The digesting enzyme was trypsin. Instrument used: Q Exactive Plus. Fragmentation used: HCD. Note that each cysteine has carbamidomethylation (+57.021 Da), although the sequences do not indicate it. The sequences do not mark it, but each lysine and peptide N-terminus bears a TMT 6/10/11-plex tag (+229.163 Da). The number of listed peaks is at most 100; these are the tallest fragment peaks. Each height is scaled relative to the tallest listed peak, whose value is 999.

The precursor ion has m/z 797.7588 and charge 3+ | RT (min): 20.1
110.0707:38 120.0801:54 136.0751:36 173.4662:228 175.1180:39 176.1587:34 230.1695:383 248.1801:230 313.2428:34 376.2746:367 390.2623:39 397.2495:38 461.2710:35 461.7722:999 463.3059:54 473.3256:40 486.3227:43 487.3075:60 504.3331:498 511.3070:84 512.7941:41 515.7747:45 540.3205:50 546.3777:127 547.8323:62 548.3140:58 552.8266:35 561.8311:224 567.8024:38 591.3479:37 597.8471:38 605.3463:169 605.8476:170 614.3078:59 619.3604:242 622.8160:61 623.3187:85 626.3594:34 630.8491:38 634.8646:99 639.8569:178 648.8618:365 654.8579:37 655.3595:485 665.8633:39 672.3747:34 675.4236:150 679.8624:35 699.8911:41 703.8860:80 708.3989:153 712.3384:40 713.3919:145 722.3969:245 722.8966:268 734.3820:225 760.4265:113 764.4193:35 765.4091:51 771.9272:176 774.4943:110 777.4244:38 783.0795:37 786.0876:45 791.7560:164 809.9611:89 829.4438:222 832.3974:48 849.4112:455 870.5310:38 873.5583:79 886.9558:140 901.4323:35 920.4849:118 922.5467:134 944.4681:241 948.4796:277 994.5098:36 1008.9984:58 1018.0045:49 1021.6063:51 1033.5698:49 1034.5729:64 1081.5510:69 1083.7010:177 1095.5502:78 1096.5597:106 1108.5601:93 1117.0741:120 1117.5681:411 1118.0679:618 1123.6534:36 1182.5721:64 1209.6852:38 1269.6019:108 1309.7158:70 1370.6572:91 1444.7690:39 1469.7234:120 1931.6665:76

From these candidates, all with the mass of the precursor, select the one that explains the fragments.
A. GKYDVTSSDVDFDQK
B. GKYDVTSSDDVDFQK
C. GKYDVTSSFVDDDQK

C, sequence GKYDVTSSFVDDDQK.

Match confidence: confident
Peak identities: 461.7722 [b4++], 504.3331 [y2+], 849.4112 [y5+], 230.1695 [cleaved tag], 376.2746 [y1+], 648.8618 [b8++], 948.4796 [y6+], 722.8966 [b9++ M+1], 722.3969 [b9++], 619.3604 [y3+], 944.4681 [b13++], 734.3820 [y4+], 561.8311 [b6++], 829.4438 [b11++], 639.8569 [b8-H2O++], 771.9272 [b10++], 605.8476 [b7++ M+1], 605.3463 [b7++], 791.7560 [prec-H2O+++], 713.3919 [b9-H2O++], 886.9558 [b12++], 922.5467 [b4+], 1469.7234 [y11+], 1269.6019 [y9+], 1096.5597 [y7+ M+1], 1370.6572 [y10+], 511.3070 [b5++], 1095.5502 [y7+], 1182.5721 [y8+], 487.3075 [y2-NH3+], 120.0801 [imm F], 1021.6063 [b5+], 486.3227 [y2-H2O+], 1209.6852 [b7+], 136.0751 [imm Y], 552.8266 [b6-H2O++]